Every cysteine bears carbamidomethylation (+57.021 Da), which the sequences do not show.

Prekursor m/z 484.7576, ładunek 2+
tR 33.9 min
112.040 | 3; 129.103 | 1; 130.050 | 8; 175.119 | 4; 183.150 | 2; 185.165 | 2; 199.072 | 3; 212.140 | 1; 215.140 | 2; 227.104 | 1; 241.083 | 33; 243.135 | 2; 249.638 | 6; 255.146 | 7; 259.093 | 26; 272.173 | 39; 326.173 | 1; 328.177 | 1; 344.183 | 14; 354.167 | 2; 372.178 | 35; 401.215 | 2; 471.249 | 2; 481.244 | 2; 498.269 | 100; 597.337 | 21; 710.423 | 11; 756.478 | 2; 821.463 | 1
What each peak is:
130.05,b1
175.12,y1
215.14,EL-CO internal
227.10,PE internal
241.08,b2-H2O
243.14,EL internal
249.64,y4^2
255.15,y2-NH3
259.09,b2
272.17,y2
326.17,VPE internal
344.18,a3
354.17,b3-H2O
372.18,b3
401.22,y3
471.25,b4
481.24,y4-NH3
498.27,y4
597.34,y5
710.42,y6
Likeliest peptide: (ac)-SELVPEPR (confidence 99%)
Molecular formula: C42H69N11O15
Calculated mass: 967.4975 Da
Mass error: +3.3 ppm
Intensity explained: 95%
Source protein: Neuronal-specific septin-3 (SEPTIN3, Q9UH03)
Species: Homo sapiens
Neutral mass: 967.501 Da
Residues the ladder does not order: none

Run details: The material is from Homo sapiens. Tandem mass spectra were obtained by HCD.